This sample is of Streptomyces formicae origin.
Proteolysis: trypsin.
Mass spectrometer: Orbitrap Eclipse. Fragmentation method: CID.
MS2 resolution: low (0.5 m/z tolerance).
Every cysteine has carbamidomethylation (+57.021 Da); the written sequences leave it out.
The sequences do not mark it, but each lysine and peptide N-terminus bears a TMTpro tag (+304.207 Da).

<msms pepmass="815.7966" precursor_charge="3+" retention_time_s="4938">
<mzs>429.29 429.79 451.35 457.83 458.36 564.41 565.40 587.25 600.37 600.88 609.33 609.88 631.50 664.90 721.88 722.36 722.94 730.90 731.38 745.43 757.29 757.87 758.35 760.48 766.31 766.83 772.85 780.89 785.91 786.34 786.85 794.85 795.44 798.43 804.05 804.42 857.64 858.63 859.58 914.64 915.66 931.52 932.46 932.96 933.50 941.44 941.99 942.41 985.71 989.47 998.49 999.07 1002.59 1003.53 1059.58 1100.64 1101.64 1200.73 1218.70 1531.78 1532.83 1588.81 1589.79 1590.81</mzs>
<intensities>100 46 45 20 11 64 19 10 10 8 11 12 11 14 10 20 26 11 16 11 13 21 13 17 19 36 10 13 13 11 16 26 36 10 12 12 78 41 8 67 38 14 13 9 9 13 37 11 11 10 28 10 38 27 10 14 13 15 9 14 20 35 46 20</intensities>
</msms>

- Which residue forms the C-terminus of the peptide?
  Lysine [K].

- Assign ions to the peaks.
  429.29	b2-H2O or y5 2+
451.35	y1
457.83	y6 2+
564.41	y2
565.40	y2 M+1
600.37	b10-H2O 2+
609.33	b10 2+
631.50	b4
731.38	b12 2+
745.43	b5
760.48	y4
766.83	b13 2+
785.91	b14-H2O 2+
794.85	b14 2+
857.64	y5
858.63	y5 M+1
914.64	y6
915.66	y6 M+1
931.52	b6
941.44	b17 2+
985.71	y7
1002.59	b7
1003.53	b7 M+1
1059.58	b8
1100.64	y8
1531.78	b13
1588.81	b14

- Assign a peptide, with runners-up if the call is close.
  AALANWAGGTQDAGPPVLK, probability 99%

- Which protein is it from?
  Transcriptional regulator, PadR family (KY5_0933, A0A291Q2H7), residues 98 to 116.